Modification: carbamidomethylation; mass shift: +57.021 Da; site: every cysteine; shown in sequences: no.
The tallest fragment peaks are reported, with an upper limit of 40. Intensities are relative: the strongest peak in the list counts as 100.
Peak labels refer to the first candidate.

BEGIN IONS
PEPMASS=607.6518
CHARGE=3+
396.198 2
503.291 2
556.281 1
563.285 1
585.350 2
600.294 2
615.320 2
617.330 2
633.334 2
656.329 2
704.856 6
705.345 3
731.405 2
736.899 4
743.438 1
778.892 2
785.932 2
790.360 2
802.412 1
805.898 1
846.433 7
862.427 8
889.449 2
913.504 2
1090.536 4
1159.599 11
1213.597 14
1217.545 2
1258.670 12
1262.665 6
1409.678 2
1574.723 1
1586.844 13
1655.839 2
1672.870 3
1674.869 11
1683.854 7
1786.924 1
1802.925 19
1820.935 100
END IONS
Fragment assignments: y4 = 503.291 | y6 = 731.405 | y7 = 846.433 | y10 = 1159.599 | y11 = 1258.670 | y12²⁺ = 736.899 | y13 = 1586.844 | b4 = 563.285 | b6²⁺ = 396.198 | b7 = 862.427 | b9 = 1090.536 | y5-NH3 = 615.320 | y14-H2O = 1655.839 | precursor = 1820.935
Peptide call: FSNK(hib)VEAIDVEEAKR
Assignment confidence: 90%
Other candidates: none
Modified residues: hydroxyisobutyrylation on K4
Molecular formula: C79H129N21O28
Precursor mass error: +1.1 ppm
Matched intensity: 63%
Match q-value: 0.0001
From protein: DNA replication licensing factor MCM4 (Mcm4, P49717)
Position in protein: 748-762

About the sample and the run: organism=Mus musculus. Sample conditions: material: kidney. For digestion, trypsin was used. Spectrometer: timsTOF Pro. Processing: isotope clusters collapsed and converted to charge 1; other peaks left as measured.